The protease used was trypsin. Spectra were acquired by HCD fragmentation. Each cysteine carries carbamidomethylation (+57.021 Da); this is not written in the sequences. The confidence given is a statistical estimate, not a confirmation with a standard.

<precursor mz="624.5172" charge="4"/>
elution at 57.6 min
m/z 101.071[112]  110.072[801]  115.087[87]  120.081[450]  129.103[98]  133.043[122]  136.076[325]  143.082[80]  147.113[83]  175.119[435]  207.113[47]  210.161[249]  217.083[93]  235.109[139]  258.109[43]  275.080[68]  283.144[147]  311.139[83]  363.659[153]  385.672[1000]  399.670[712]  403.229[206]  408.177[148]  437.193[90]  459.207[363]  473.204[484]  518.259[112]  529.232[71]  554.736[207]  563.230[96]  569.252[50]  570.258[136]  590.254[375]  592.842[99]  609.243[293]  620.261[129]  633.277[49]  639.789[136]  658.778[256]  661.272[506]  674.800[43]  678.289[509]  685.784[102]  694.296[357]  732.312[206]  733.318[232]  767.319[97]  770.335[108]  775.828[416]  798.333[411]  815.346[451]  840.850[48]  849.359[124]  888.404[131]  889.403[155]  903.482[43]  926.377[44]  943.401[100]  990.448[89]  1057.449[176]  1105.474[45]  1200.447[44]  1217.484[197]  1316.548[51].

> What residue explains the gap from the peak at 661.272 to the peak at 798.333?
Subtraction gives 137.061, which matches the residue mass of histidine (H) (137.059).

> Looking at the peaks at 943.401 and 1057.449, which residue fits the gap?
With a residue mass of 114.043, asparagine (N) matches the gap of 114.048.

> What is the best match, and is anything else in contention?
TDRAGCHFYAVCNQHCDIDR (prob. 99%)

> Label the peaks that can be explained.
- 175.119: y1
- 403.229: y3
- 518.259: y4
- 678.289: y5
- 815.346: y6
- 408.177: y6^2
- 943.401: y7
- 1057.449: y8
- 529.232: y8^2
- 1217.484: y9
- 609.243: y9^2
- 1316.548: y10
- 658.778: y10^2
- 694.296: y11^2
- 775.828: y12^2
- 849.359: y13^2
- 217.083: b2
- 661.272: b6
- 798.333: b7
- 399.670: b7^2
- 473.204: b8^2
- 554.736: b9^2
- 590.254: b10^2
- 639.789: b11^2
- 840.850: b14^2
- 926.377: y7-NH3
- 1200.447: y9-NH3
- 685.784: y11-NH3^2
- 767.319: y12-NH3^2
- 633.277: a6
- 770.335: a7
- 620.261: p-NH3^4
- 207.113: internal YA-CO
- 235.109: internal YA
- 275.080: internal CN
- 283.144: internal FY-CO
- 311.139: internal FY
- 101.071: immonium Q
- 110.072: immonium H
- 120.081: immonium F
- 133.043: immonium C(cam)
- 136.076: immonium Y

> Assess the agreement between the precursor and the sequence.
The computed m/z is 624.5154; the error is therefore +2.9 ppm.

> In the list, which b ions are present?
b2, b6, b7, b8, b9, b10, b11 and b14.

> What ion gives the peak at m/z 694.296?
mz=694.296; ion=y11^2; description=the last 11 residues (AVCNQHCDIDR), charge 2+

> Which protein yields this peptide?
Mucin-5B (MUC5B, Q9HC84), residues 4962 to 4981.